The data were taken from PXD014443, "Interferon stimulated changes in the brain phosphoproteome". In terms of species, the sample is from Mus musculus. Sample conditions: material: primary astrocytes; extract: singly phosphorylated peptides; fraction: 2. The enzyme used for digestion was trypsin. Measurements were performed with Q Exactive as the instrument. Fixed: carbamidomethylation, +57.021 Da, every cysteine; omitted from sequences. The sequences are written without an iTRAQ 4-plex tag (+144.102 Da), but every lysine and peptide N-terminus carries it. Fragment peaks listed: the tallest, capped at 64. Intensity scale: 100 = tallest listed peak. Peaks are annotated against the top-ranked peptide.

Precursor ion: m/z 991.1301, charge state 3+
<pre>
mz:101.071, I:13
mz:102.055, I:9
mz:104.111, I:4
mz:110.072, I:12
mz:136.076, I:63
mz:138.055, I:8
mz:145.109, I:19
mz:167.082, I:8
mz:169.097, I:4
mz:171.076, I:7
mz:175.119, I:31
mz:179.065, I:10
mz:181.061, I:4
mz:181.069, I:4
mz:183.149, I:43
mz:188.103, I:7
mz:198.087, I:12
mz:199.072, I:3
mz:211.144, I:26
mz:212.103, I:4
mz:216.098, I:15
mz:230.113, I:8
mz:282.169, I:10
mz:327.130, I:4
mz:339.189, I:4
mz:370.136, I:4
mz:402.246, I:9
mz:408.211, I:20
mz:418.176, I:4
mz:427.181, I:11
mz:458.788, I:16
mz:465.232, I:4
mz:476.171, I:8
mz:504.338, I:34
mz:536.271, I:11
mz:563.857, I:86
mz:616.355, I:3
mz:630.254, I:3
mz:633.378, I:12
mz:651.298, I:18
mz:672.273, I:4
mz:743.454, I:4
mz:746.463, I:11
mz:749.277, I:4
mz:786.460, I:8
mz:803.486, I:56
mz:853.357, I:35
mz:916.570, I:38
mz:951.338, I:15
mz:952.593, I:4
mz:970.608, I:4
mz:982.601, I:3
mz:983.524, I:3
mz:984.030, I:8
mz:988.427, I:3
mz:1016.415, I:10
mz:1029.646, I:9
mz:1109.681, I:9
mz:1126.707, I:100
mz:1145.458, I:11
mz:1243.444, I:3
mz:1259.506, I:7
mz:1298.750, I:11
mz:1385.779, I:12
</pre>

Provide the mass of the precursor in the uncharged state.
The m/z less the proton mass (1.00728), all multiplied by 3, is 2970.368 Da.

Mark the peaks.
101.071 Q immonium, 102.055 E immonium, 110.072 H immonium, 136.076 Y immonium, 145.109 cleaved tag, 175.119 y1, 183.149 internal-PL-CO, 188.103 internal-NT-CO, 198.087 internal-NT-H2O, 211.144 internal-PL, 212.103 internal-TQ-H2O, 216.098 internal-NT, 230.113 internal-TQ, 282.169 b1, 339.189 b2, 402.246 y6++, 408.211 b3-H3PO4, 427.181 b8-H3PO4++, 458.788 y7++, 465.232 b4-H3PO4, 476.171 b8++, 504.338 y3, 536.271 b5-H3PO4, 563.857 y9++, 616.355 y4-NH3, 630.254 b11-H3PO4++, 633.378 y4, 651.298 b6-H3PO4, 746.463 y5, 749.277 b6, 786.460 y6-NH3, 803.486 y6, 853.357 b8-H3PO4, 916.570 y7, 951.338 b8, 1016.415 b9-H3PO4, 1029.646 y8, 1109.681 y9-NH3, 1126.707 y9, 1145.458 b10-H3PO4, 1243.444 b10, 1259.506 b11-H3PO4, 1298.750 y11, 1385.779 y12

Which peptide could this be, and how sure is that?
HGS(+79.97)GADSDYENTQSGDPLLGLEGKR (near certain)

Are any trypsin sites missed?
1 in total, after K24.

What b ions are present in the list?
b1, b2, b6, b8 and b10.

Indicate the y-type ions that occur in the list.
y1, y3, y4, y5, y6, y7, y8, y9, y11 and y12.